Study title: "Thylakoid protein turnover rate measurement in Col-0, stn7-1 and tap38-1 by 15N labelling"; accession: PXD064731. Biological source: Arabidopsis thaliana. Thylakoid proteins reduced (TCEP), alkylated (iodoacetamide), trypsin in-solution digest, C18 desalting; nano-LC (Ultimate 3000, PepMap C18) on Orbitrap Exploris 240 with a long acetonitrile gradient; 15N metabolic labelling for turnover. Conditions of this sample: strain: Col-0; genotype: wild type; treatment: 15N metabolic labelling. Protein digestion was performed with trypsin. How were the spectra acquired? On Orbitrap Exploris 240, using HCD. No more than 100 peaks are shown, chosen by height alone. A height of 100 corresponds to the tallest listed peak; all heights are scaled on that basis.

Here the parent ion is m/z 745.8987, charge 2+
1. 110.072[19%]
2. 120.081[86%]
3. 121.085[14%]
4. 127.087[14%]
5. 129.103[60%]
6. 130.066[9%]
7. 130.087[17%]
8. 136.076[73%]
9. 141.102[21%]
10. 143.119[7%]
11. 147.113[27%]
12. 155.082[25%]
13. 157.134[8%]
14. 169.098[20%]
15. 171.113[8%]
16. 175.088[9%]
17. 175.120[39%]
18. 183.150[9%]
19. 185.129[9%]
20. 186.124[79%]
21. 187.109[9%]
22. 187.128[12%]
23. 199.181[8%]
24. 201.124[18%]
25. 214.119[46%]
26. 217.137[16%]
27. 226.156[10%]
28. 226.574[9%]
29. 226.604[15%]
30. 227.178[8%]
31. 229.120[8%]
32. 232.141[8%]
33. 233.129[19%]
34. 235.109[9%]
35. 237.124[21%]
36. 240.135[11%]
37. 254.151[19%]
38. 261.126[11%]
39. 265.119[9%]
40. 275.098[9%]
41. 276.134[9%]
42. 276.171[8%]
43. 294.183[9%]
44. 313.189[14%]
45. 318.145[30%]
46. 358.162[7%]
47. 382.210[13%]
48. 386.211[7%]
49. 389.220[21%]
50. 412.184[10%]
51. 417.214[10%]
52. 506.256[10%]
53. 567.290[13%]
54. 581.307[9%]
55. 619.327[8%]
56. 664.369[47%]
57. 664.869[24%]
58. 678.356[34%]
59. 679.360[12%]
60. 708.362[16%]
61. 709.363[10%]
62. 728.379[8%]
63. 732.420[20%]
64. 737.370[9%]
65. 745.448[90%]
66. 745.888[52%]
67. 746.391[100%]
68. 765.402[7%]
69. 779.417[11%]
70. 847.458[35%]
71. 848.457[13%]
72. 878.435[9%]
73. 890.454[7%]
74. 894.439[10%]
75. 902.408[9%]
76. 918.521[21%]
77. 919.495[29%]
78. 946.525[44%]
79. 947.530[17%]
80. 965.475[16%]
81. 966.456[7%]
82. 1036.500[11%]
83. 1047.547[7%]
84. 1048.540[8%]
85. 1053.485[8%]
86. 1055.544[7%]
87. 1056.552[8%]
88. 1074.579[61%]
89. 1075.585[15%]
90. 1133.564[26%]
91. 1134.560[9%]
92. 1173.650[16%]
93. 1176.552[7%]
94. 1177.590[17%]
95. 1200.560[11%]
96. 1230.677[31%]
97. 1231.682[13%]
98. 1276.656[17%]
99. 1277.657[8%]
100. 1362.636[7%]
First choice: YPGVQVDILTTER
Confidence: 99%
Chemical formula: C66H107N17O22 | Calculated mass: 1489.7777 Da | Mass error: +3.5 ppm | Explained intensity: 31% | Bond coverage: 9 of 12 | Observed mass: 1489.783 Da
Fragment matches: {"136.08": "immonium Y", "1074.58": "y9", "664.37": "y12++", "946.53": "y8", "175.12": "y1", "847.46": "y7", "1230.68": "y11", "318.15": "b3", "664.87": "y12++ iso1", "389.22": "a4", "732.42": "y6", "233.13": "a2", "254.15": "internal-PGV", "947.53": "y8 iso1", "1173.65": "y10", "1075.59": "y9 iso1", "1231.68": "y11 iso1", "848.46": "y7 iso1", "382.21": "internal-PGVQ", "261.13": "b2", "506.26": "y4", "417.21": "b4", "737.37": "prec-NH3++", "1056.55": "y9-H2O"}